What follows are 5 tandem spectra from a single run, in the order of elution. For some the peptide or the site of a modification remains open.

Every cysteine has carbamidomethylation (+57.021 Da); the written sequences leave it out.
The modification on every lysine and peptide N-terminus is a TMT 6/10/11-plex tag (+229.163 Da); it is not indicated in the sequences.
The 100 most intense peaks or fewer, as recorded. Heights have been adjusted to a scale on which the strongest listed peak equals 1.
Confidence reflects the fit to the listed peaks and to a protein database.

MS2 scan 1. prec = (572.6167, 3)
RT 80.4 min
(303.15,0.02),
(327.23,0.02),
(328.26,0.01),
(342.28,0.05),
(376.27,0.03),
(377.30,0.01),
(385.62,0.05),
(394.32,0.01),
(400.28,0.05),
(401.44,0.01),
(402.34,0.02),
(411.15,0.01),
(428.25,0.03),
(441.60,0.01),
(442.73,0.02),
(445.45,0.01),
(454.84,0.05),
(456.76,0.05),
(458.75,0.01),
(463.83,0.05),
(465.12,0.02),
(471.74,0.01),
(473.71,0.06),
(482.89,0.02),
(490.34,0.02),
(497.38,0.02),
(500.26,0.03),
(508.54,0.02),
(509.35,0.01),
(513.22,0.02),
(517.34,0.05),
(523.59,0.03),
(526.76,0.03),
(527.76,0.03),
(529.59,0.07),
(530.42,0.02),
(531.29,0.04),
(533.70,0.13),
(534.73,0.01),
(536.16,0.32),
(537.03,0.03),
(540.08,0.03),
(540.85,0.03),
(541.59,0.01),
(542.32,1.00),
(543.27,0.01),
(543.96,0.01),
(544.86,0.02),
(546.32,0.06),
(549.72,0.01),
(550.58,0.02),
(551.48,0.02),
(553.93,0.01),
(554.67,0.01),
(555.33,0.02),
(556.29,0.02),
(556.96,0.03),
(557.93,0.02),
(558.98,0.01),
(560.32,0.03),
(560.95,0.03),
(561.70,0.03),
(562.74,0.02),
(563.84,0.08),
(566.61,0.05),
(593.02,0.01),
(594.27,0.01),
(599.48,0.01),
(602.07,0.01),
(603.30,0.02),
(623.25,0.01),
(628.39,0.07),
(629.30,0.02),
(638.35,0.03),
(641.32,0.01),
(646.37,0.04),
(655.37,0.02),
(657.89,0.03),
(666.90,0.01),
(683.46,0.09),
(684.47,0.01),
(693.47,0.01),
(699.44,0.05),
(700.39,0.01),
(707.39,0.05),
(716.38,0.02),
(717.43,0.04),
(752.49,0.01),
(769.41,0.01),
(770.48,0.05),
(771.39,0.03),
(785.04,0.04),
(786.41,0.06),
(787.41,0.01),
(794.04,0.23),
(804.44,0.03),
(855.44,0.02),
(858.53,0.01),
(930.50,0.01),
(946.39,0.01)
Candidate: GLPWSCS[Dehydrated]ADEVQR
Chance of being right: 75%
Alternative assignments: GLPWSCSAD[Dehydrated]EVQR (prob. 5%)
Peak labels for the first candidate: 536.16 [b8 2+] | 683.46 [b4] | 786.41 [y7] | 473.71 [y8 2+] | 400.28 [b2] | 517.34 [y9 2+] | 770.48 [b5] | 646.37 [y5] | 531.29 [y4] | 717.43 [y6] | 303.15 [y2] | 787.41 [y7 isotope] | 401.44 [b2 isotope] | 684.47 [b4 isotope]

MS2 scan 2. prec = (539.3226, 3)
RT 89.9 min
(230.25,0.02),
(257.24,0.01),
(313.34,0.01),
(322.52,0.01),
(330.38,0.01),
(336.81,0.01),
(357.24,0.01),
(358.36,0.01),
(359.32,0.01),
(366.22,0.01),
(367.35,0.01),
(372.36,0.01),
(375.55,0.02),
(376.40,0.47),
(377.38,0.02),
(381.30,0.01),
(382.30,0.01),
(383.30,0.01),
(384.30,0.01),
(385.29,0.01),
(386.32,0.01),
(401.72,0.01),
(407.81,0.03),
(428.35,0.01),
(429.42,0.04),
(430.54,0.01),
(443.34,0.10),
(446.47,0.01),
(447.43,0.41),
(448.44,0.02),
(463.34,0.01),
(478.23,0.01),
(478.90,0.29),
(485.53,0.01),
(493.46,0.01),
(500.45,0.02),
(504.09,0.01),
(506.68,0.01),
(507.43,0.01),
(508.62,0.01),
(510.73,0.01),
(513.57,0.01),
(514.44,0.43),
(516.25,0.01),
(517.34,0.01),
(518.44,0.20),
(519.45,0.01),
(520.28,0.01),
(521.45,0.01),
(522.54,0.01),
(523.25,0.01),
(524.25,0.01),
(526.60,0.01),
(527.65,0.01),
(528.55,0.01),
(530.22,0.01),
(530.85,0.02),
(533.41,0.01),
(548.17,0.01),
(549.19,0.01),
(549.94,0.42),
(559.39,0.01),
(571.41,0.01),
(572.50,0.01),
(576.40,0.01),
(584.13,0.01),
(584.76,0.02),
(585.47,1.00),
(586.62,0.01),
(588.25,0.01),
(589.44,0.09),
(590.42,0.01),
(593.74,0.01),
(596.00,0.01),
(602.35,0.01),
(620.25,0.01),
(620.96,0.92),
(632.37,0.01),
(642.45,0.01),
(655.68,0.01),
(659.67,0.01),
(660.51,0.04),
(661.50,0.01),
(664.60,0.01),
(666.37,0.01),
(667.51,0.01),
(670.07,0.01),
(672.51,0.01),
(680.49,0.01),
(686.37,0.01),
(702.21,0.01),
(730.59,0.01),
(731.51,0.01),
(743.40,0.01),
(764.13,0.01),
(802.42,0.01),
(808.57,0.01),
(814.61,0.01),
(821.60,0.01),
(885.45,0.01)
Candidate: SAAAAAAAAAAAAAK
Chance of being right: 90%
Peak labels: 585.47 [b13 2+] | 620.96 [b14 2+] | 376.40 [y1] | 514.44 [b11 2+] | 549.94 [b12 2+] | 447.43 [y2] | 478.90 [b10 2+] | 518.44 [y3] | 443.34 [b9 2+] | 589.44 [y4] | 429.42 [y2-H2O] | 660.51 [y5] | 407.81 [b8 2+] | 500.45 [y3-H2O] | 448.44 [y2 isotope] | 377.38 [y1 isotope] | 519.45 [y3 isotope] | 590.42 [y4 isotope] | 661.50 [y5 isotope] | 430.54 [y2-H2O isotope]

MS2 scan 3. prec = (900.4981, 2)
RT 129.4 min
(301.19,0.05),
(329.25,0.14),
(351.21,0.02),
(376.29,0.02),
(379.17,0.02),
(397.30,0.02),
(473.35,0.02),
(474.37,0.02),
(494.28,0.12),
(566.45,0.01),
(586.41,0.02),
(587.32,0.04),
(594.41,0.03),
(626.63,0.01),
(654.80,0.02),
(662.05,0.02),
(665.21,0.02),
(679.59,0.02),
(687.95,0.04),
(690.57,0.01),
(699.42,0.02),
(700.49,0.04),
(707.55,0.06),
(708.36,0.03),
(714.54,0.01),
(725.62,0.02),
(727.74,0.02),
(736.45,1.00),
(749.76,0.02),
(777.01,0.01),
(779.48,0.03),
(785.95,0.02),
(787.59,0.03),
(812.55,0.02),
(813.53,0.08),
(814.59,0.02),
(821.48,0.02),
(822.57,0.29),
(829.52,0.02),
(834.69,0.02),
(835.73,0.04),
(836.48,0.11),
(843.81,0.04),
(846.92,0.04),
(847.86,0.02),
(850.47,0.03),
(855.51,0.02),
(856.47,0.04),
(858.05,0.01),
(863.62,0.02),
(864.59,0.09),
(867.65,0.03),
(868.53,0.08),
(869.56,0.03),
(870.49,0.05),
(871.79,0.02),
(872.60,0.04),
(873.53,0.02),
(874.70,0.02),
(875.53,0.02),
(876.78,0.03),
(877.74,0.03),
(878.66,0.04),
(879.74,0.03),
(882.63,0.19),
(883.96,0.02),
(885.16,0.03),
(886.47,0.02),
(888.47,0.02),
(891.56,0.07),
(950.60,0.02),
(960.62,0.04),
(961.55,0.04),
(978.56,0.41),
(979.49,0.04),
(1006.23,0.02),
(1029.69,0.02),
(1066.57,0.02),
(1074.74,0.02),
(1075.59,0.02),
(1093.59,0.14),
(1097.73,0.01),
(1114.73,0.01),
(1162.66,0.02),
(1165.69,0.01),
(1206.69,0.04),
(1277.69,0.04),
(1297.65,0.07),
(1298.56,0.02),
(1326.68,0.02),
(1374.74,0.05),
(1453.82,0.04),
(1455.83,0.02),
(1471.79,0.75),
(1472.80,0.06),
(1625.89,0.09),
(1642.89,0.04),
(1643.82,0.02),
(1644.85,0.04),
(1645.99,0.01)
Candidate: VPPAIN[Deamidated]QFTQALDR
Chance of being right: 99%
Peak labels: 736.45 [y13 2+] | 1471.79 [y13] | 978.56 [y8] | 822.57 [b6] | 329.25 [b1] | 1093.59 [y9] | 1625.89 [b13] | 891.56 [precursor-H2O 2+] | 707.55 [b5] | 1472.80 [y13 isotope] | 1374.74 [y12] | 301.19 [a1] | 1453.82 [y13-H2O] | 1277.69 [y11] | 961.55 [y8-NH3] | 687.95 [y12 2+] | 979.49 [y8 isotope] | 960.62 [y8-H2O] | 1206.69 [y10] | 594.41 [b4] | 708.36 [b5 isotope] | 850.47 [y7] | 679.59 [a5] | 1075.59 [y9-H2O] | 950.60 [b7]

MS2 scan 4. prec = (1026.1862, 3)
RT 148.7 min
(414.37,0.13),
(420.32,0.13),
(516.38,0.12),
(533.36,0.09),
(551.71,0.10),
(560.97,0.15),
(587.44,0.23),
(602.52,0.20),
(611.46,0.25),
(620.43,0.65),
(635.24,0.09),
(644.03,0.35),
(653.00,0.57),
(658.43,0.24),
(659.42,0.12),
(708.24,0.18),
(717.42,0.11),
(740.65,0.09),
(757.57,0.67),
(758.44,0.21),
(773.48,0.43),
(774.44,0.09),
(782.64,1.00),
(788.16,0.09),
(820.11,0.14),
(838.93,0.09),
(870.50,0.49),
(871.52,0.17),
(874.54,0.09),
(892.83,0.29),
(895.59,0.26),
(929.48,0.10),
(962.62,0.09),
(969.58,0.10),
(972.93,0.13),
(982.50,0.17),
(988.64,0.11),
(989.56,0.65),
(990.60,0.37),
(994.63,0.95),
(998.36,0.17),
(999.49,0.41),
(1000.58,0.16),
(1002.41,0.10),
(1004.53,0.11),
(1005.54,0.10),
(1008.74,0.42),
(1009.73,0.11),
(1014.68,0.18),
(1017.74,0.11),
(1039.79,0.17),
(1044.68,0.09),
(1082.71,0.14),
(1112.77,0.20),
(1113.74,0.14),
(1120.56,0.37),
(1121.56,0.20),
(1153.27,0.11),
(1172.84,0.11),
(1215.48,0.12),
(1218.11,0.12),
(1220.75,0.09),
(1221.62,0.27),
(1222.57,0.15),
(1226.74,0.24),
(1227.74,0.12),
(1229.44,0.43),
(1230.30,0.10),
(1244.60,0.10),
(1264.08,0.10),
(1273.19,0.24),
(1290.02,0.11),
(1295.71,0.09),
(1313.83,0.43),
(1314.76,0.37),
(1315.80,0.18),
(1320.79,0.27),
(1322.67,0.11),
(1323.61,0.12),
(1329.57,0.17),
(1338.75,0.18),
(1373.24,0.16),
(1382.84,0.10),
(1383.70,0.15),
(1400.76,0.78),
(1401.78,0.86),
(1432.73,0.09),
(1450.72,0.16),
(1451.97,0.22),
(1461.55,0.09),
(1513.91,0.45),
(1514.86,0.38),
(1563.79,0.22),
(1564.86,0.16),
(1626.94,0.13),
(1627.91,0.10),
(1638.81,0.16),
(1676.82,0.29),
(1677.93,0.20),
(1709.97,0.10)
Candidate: GAGTAADTDMTTQLISSNLELHSLSTGR
Chance of being right: 99%
Peak labels: 782.64 [b14 2+] | 1401.78 [y13 isotope] | 1400.76 [y13] | 757.57 [y14 2+ or y7] | 989.56 [b9] | 620.43 [y6] | 870.50 [y8] | 1513.91 [y14] | 1229.44 [b22 2+] | 1313.83 [y12] | 773.48 [b7] | 999.49 [y9] | 1514.86 [y14 isotope] | 990.60 [b9 isotope] | 1120.56 [b10] | 1314.76 [y12 isotope] | 1676.82 [b15] | 1221.62 [b11] | 1226.74 [y11] | 658.43 [b6] | 587.44 [b5] | 1563.79 [b14] | 1451.97 [b27 2+] | 1677.93 [b15 isotope] | 1121.56 [b10 isotope] | 1112.77 [y10] | 1329.57 [b24 2+] | 871.52 [y8 isotope] | 1039.79 [b19 2+] | 1000.58 [y9 isotope] | 1564.86 [b14 isotope] | 1450.72 [b13] | 1222.57 [b11 isotope] | 1383.70 [y13-NH3] | 1113.74 [y10 isotope] | 1626.94 [y15] | 420.32 [y4] | 1227.74 [y11 isotope] | 659.42 [b6 isotope] | 1323.61 [b12 isotope] | 516.38 [b4] | 1322.67 [b12] | 1627.91 [y15 isotope] | 533.36 [y5] | 838.93 [b15 2+] | 1044.68 [y19 2+] | 874.54 [b8] | 1295.71 [y12-H2O] | 774.44 [b7 isotope] | 1432.73 [b13-H2O]

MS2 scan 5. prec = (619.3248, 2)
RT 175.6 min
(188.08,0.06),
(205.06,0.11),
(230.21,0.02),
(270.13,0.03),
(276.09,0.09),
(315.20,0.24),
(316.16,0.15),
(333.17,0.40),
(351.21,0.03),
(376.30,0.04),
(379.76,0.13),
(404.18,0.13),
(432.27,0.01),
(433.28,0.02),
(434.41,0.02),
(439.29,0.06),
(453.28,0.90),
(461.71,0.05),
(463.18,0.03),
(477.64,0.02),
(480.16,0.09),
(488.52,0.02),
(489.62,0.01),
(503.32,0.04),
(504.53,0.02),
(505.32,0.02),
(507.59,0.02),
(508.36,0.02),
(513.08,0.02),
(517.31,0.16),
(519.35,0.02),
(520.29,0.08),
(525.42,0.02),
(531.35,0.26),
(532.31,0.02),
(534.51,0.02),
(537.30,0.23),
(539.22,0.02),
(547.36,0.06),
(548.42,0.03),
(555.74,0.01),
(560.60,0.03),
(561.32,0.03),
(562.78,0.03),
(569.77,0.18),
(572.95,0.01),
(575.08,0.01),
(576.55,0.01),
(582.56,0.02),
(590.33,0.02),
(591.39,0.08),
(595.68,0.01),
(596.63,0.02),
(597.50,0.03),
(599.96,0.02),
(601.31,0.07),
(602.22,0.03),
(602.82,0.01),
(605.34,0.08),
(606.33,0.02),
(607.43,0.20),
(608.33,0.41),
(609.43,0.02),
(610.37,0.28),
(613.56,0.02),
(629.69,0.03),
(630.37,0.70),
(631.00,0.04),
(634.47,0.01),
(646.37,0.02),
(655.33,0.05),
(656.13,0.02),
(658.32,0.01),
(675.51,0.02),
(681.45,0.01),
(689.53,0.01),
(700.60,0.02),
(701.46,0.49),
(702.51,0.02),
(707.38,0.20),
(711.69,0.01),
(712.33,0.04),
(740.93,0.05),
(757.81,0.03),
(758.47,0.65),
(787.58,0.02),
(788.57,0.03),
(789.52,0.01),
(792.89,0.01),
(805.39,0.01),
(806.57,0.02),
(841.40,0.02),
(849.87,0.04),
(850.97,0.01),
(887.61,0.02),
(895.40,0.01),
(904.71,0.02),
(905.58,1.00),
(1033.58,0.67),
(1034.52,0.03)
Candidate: DSVVAGFQW
Chance of being right: 99%
Peak labels: 905.58 [b7] | 630.37 [b4] | 1033.58 [b8] | 758.47 [b6] | 701.46 [b5] | 608.33 [y5] | 333.17 [y2] | 610.37 [precursor-H2O 2+] | 531.35 [b3] | 315.20 [y2-H2O] | 537.30 [y4] | 707.38 [y6] | 404.18 [a2] | 205.06 [y1] | 480.16 [y3] | 591.39 [y5-NH3] | 520.29 [y4-NH3] | 503.32 [a3] | 1034.52 [b8 isotope] | 463.18 [y3-NH3] | 609.43 [y5 isotope] | 532.31 [b3 isotope] | 702.51 [b5 isotope]

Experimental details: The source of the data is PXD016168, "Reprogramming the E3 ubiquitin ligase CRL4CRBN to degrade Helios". The sample was taken from Homo sapiens. The study develops small-molecule molecular glues that reprogram the CRL4-CRBN E3 ligase to degrade the Treg transcription factor Helios. Global proteomics in Jurkat cells treated with DMSO (triplicate) or 1 µM of compound ALV1 or ALV2 for 4 hours assesses degradation selectivity, with all conditions multiplexed in one TMT 11-plex pool analysed as 24 fractions. The sample: run type: fraction series; strain: Jurkat; material: cells; health: T-cell acute lymphoblastic leukemia cell line; time: 4 hours; tmt channels: vehicle (DMSO) x3, ALV1 1 µM, ALV2 1 µM; fraction: 10. Digestion: trypsin. Fragment spectra were generated by CID and measured on Orbitrap Fusion Lumos. Fragment masses are of low resolution, good to about 0.5 m/z.